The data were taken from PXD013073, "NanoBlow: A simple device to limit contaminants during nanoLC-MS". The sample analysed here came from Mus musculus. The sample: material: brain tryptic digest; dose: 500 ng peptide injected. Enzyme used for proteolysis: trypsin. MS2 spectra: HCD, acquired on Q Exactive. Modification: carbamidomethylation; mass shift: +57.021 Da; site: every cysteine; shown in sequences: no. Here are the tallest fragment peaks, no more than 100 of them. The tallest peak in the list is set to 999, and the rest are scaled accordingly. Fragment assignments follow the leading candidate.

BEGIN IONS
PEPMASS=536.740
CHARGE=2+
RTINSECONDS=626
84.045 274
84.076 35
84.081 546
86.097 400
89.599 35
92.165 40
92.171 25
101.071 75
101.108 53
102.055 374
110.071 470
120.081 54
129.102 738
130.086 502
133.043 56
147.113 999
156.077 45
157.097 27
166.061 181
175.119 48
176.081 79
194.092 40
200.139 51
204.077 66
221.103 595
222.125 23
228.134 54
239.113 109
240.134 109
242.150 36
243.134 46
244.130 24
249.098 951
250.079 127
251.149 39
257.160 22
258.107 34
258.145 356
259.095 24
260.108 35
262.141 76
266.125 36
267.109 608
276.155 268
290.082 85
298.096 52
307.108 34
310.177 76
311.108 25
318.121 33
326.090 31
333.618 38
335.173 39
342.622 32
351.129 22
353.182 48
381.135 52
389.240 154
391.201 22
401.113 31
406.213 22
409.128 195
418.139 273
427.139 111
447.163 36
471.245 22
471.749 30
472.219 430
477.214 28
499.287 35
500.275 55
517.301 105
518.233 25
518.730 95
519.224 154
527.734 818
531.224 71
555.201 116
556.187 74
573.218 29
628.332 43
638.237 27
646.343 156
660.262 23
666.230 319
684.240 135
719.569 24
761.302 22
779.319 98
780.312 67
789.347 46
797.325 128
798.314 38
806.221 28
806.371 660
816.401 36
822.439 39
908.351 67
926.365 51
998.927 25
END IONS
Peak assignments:
y1 147.113
y2 276.155
y3 389.240
y4 517.301
y5 646.343
y6 806.371
y7²⁺ 472.219
b2 267.109
b3 427.139
b4 556.187
b5 684.240
b5²⁺ 342.622
b6 797.325
b7 926.365
y1-H2O 129.102
y1-NH3 130.086
y2-H2O 258.145
y4-H2O 499.287
y4-NH3 500.275
y5-H2O 628.332
y6-NH3 789.347
b2-H2O 249.098
b3-H2O 409.128
b5-H2O 666.230
b5-H2O²⁺ 333.618
b6-H2O 779.319
b7-H2O 908.351
a1 102.055
a2 239.113
p-H2O²⁺ 527.734
internal-QL 242.150
internal-LE 243.134
internal-EQ 258.107
internal-CE 290.082
internal-HC 298.096
internal-CEQ 418.139
internal-CEQL 531.224
internal-HCEQ 555.201
Imm-E-H2O 84.045
Imm-K-NH3 84.081
Imm-L/I 86.097
Imm-Q 101.071
Imm-K 101.108
Imm-H 110.071
Imm-C(cam) 133.043
Sequences that fit:
- EHCEQLEK: 99%
Elemental formula: C43H69N13O17S
Backbone bonds with an ion: 7 of 7
From protein: Cytochrome b-c1 complex subunit 6, mitochondrial (Uqcrh, P99028)
Position in protein: 33-40
Organism: Mus musculus
Precursor neutral mass: 1071.465 Da
Order not shown by the fragments: none